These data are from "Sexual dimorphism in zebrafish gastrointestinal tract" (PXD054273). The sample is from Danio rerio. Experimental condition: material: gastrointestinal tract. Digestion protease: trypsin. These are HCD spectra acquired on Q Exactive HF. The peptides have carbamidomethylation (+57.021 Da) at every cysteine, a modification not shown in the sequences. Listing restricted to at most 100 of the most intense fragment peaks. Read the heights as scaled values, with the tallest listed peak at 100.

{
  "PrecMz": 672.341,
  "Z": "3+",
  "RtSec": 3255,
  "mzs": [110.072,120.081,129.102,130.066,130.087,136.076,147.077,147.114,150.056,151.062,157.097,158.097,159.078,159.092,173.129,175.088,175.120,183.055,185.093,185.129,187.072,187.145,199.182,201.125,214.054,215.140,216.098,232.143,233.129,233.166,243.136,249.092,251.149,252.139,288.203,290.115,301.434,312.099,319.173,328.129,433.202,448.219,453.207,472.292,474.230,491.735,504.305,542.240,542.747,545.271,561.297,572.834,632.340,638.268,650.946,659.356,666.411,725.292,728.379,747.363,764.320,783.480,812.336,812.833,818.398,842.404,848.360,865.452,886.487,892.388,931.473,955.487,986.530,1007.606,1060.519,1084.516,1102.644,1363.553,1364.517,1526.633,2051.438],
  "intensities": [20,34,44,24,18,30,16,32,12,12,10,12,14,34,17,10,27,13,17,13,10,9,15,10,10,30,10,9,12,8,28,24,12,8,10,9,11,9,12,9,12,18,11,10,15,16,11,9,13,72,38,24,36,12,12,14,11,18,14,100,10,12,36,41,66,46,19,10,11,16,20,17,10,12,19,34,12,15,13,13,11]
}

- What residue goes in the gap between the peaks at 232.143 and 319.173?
  The match is serine (S): gap 87.030, residue mass 87.032.

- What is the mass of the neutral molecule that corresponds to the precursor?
  It comes to 2014.001 Da, via (m/z − 1.00728) × 3.

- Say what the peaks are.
  175.12 (y1), 216.10 (y4-NH3(2+)), 232.14 (y2), 319.17 (y3), 448.22 (y4), 561.30 (y5), 632.34 (y6), 747.36 (y7), 818.40 (y8), 842.40 (b8), 931.47 (y9), 955.49 (b9), 1060.52 (y10), 1084.52 (b10)

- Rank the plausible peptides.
  NKEQGDGIIELAN[Deamidated]ALESGR
Confidence: confident

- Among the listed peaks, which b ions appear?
  b8, b9 and b10.

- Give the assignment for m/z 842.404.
  The identity of the m/z 842.404 peak is b8: the first 8 residues (NKEQGDGI), charge 1+.